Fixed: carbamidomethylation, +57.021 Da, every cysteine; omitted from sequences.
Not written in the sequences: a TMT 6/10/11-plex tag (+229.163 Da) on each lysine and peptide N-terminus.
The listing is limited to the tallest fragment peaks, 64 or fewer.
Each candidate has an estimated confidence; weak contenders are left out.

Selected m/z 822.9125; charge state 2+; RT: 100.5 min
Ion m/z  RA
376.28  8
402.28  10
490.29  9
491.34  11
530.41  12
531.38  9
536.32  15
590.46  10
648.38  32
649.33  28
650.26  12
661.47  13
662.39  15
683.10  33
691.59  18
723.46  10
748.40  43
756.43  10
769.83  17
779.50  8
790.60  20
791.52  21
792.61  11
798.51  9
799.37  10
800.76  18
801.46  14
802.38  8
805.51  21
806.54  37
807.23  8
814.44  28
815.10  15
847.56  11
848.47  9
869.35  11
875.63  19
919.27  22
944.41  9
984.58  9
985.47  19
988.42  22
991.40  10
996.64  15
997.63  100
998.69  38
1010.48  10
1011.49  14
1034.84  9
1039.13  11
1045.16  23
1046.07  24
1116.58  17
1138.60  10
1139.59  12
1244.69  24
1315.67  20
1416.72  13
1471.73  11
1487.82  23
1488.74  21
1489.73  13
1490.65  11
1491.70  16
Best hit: TAQMWYQQGFR (good, 90%)
Modified residues: only the fixed ones | Chemical formula: C72[13C]4H110N19[15N]O19S | Calculated mass: 1643.8081 Da | Source protein: DNA polymerase lambda (POLL, Q9UGP5) | Location: 348-358 | Organism: Homo sapiens | Observed mass: 1643.810 Da
Marked peaks:
402.28	b(2)
490.29	y(4)-NH3
530.41	b(3)
661.47	b(4)
798.51	y(6)
847.56	b(5)
984.58	y(7)
1010.48	b(6)
1138.60	b(7)

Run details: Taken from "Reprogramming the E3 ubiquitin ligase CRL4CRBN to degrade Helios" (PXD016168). The sample derives from Homo sapiens. The sample: run type: fraction series; strain: Jurkat; material: cells; health: T-cell acute lymphoblastic leukemia cell line; time: 4 hours; tmt channels: vehicle (DMSO) x3, ALV1 1 µM, ALV2 1 µM; fraction: 24. Digestion: trypsin. Instrument: Orbitrap Fusion Lumos, CID. Fragments were measured at unit resolution, so match them within 0.5 m/z.